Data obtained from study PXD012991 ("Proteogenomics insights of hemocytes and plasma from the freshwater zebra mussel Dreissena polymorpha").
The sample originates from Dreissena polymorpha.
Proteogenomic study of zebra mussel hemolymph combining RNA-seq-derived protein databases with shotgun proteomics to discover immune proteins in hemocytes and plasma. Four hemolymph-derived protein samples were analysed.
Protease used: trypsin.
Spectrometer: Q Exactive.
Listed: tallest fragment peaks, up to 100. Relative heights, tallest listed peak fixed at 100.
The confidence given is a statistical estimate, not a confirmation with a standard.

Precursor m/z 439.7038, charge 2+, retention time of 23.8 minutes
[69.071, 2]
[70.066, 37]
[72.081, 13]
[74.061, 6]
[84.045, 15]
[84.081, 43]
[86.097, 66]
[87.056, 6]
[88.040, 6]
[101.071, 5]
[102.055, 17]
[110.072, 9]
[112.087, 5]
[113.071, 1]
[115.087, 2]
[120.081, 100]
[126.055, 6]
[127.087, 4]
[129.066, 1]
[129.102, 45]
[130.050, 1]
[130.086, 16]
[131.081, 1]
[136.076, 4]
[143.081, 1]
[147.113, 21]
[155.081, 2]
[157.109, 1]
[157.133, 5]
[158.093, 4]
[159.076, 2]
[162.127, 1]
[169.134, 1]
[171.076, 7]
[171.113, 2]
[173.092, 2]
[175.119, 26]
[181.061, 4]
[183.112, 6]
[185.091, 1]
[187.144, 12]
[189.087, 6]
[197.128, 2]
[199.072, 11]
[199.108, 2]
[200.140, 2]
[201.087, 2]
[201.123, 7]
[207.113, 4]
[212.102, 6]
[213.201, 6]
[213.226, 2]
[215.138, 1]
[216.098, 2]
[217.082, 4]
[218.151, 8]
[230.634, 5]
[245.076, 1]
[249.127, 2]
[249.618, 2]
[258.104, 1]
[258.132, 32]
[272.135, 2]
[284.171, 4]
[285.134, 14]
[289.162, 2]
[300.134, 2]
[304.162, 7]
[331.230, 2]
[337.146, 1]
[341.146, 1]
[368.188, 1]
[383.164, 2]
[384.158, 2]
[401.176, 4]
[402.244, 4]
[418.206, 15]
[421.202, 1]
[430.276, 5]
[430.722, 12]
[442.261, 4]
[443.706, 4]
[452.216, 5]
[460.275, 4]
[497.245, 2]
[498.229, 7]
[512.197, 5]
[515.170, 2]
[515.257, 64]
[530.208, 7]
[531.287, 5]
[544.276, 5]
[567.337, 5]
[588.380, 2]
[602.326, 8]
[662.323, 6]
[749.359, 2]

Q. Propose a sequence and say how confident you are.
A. ESFPNER (prob. 99%)

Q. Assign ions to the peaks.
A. 70.066 = P immonium, 84.045 = E-18 immonium, 87.056 = N immonium, 102.055 = a1, 112.087 = R-17 immonium, 120.081 = F immonium, 157.109 = y1-18, 158.093 = y1-17, 175.119 = y1, 189.087 = a2, 199.072 = b2-18, 212.102 = internal PN, 217.082 = b2, 249.127 = y4-18(2+), 249.618 = y4-17(2+), 258.132 = y4(2+), 304.162 = y2, 341.146 = internal PNE, 401.176 = y3-17, 418.206 = y3, 497.245 = y4-18, 498.229 = y4-17, 515.257 = y4, 662.323 = y5, 749.359 = y6

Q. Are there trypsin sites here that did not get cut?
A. No missed sites.

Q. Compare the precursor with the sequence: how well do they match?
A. Theoretical m/z 439.7038; mass error +0.1 ppm.

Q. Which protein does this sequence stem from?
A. proton-translocating NAD(P)(+) transhydrogenase (DPMN_021025, A0A9D4NLI1), residues 62 to 68.

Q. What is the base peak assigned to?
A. m/z 120.081 is labelled F immonium, which refers to the immonium ion of phenylalanine.